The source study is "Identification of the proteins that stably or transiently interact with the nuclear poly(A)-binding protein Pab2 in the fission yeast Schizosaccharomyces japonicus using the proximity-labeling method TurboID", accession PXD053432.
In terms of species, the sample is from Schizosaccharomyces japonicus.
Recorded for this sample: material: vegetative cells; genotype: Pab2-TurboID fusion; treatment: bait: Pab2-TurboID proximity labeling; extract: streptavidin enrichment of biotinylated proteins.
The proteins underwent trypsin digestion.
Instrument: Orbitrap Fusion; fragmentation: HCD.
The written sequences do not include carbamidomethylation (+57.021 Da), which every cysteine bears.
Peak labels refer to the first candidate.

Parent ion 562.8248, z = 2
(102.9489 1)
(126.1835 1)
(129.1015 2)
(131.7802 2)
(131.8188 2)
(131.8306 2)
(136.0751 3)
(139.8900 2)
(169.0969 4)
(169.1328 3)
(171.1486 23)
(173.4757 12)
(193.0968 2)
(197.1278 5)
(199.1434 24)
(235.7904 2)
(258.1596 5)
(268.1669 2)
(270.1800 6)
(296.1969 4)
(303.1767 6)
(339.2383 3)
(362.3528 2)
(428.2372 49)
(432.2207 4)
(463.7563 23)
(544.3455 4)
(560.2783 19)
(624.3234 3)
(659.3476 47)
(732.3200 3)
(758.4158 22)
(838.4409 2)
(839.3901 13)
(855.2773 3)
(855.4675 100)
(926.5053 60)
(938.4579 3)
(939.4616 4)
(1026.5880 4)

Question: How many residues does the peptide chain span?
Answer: Its length is 10 residues.

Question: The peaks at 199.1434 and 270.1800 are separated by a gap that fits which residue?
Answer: Gap of 71.0366 observed, consistent with residue mass 71.0371 for alanine (A).

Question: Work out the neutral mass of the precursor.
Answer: 1123.635 Da, obtained as 2 × (m/z − 1.00728).

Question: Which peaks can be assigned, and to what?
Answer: 855.4675 is y7; 926.5053 is y8; 428.2372 is y7²⁺; 659.3476 is y5; 199.1434 is b2; 171.1486 is a2; 463.7563 is y8²⁺; 758.4158 is y6; 560.2783 is y4; 303.1767 is y2; 270.1800 is b3; 197.1278 is internal PV; 432.2207 is y3; 296.1969 is internal PVV; 169.0969 is internal AP; 169.1328 is internal PV-CO; 838.4409 is y7-NH3; 268.1669 is internal VAP

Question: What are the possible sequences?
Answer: VVAPVVQEQR 99%

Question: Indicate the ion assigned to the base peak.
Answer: The peak at m/z 855.4675 is y7: the last 7 residues (PVVQEQR), charge 1+.